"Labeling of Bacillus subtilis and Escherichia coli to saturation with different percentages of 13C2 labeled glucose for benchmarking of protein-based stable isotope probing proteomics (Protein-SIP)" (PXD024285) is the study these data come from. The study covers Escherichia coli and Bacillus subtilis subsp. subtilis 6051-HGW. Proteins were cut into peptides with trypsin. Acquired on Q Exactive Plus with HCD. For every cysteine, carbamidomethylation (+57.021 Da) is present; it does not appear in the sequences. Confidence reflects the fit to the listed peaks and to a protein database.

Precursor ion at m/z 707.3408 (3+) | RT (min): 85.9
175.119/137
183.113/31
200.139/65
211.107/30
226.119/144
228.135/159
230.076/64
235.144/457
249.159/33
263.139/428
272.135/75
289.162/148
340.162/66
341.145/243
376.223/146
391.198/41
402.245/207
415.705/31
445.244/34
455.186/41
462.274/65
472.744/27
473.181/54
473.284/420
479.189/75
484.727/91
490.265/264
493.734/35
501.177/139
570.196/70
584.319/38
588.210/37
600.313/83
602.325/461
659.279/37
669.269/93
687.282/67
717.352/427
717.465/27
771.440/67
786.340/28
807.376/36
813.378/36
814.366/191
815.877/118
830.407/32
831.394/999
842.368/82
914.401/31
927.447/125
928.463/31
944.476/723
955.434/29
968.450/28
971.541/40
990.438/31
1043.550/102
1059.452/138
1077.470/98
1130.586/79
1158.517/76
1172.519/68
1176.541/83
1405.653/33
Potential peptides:
  VYLNPQDCSVINDEALNR	0.99
Mods: only the fixed ones; Molecular formula: C89H142N26O32S; Matched intensity: 87%; Bonds covered: 15 of 17; Taxon: Escherichia coli; Measured neutral mass: 2119.001 Da; Order taken from the database: V1-Y2, P5-Q6
Identified fragments: 175.119 (y1), 289.162 (y2), 402.245 (y3), 473.284 (y4), 602.325 (y5), 717.352 (y6), 831.394 (y7), 944.476 (y8), 472.744 (y8²⁺), 1043.550 (y9), 1130.586 (y10), 1405.653 (y12), 815.877 (y14²⁺), 263.139 (b2), 376.223 (b3), 490.265 (b4), 830.407 (b7), 990.438 (b8), 1077.470 (b9), 1176.541 (b10), 272.135 (y2-NH3), 584.319 (y5-H2O), 814.366 (y7-NH3), 927.447 (y8-NH3), 807.376 (y14-NH3²⁺), 813.378 (b7-NH3), 1059.452 (b9-H2O), 1158.517 (b10-H2O), 235.144 (a2), 462.274 (a4), 200.139 (int. LN-CO), 226.119 (int. PQ), 228.135 (int. LN), 230.076 (int. ND), 340.162 (int. NPQ), 341.145 (int. PQD), 391.198 (int. YLN), 455.186 (int. NPQD), 501.177 (int. PQDC), 588.210 (int. PQDCS), 687.282 (int. PQDCSV)